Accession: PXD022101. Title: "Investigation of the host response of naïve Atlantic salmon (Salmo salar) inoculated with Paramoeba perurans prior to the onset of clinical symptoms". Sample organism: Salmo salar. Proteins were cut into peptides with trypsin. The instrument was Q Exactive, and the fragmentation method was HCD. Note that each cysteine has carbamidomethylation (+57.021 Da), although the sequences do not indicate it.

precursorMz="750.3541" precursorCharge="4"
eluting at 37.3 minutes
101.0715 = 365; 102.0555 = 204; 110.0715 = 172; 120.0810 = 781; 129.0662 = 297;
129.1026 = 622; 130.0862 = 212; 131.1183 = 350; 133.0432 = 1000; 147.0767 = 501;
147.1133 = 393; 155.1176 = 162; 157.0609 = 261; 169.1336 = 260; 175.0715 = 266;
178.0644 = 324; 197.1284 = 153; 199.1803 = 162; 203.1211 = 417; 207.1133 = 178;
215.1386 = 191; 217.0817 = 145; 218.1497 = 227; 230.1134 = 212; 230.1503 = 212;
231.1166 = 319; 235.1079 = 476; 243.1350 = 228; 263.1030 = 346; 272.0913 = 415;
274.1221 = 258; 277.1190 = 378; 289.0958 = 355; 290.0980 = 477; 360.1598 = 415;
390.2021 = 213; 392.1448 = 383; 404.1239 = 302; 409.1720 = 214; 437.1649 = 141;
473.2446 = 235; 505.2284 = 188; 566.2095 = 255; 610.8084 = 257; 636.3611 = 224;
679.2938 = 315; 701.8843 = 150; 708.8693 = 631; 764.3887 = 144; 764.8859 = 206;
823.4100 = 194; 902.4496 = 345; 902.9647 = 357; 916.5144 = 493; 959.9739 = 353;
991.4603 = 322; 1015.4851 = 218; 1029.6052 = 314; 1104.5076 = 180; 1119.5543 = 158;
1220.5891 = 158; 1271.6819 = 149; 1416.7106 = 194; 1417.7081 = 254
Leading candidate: SSDFELLCQDGTTQPVTKFSECHLAK - 0.99
Modifications: only the fixed ones
Elemental formula: C128H200N34O45S2
Precursor error: +0.8 ppm
Backbone bonds with an ion: 14 of 25
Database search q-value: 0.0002
Assignments: 133.04 [imm. C(cam)], 120.08 [imm. F], 708.87 [y(12)²⁺], 129.10 [y(1)-H2O], 147.08 [a(2)], 290.10 [b(3)], 272.09 [b(3)-H2O], 147.11 [y(1)], 392.14 [internal-DFE], 101.07 [imm. Q], 959.97 [y(17)²⁺], 902.45 [y(16)²⁺], 991.46 [y(8)], 679.29 [b(6)], 404.12 [internal-CQD], 175.07 [b(2)], 157.06 [b(2)-H2O], 610.81 [y(10)²⁺], 566.21 [b(5)], 1417.71 [y(12) 13C], 218.15 [y(2)], 1015.49 [y(18)-NH3²⁺], 409.17 [a(4)], 390.20 [internal-FEL], 130.09 [y(1)-NH3], 764.89 [y(13)-NH3²⁺ 13C], 102.06 [imm. E], 1416.71 [y(12)], 823.41 [y(14)²⁺], 505.23 [internal-DFEL], 110.07 [imm. H], 1220.59 [y(10)], 1119.55 [y(9)], 764.39 [y(13)-NH3²⁺], 437.16 [b(4)]